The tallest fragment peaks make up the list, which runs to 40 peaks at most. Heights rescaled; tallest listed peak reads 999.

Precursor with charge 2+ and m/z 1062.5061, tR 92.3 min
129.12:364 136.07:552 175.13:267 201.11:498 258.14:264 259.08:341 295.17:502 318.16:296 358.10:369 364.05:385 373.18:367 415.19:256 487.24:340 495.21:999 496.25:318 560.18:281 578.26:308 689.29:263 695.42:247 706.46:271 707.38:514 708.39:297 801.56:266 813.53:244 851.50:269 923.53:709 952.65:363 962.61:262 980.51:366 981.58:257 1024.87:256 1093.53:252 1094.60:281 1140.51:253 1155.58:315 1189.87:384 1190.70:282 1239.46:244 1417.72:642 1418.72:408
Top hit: YGPMEEPQVIEKDLPCYL - 0.99
Modifications: none
Molecular formula: C96H146N20O30S2
Error: +1.0 ppm
Matched intensity: 44%
Cleavages seen: 9 of 17
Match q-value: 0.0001
Organism: Mus musculus
Measured neutral mass: 2122.998 Da
Order not shown by the fragments: Y1-G2, M4-E5, P7-V9, K12-L14, P15-C16, Y17-L18
Fragment matches: 295.17 y2, 318.16 b3, 495.21 y4, 496.25 y4 iso1, 560.18 b5-H2O, 578.26 b5, 689.29 b6-H2O, 707.38 b6, 708.39 b6 iso1, 851.50 y7, 952.65 y16++, 980.51 y8, 981.58 y8 iso1, 1093.53 y9, 1417.72 y12, 1418.72 y12 iso1

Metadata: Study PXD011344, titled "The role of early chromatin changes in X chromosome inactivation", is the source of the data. The material is from Mus musculus. The digesting enzyme was trypsin. Instrument and fragmentation method: Orbitrap Fusion, HCD. Expect fragment mass errors of up to 0.5 m/z.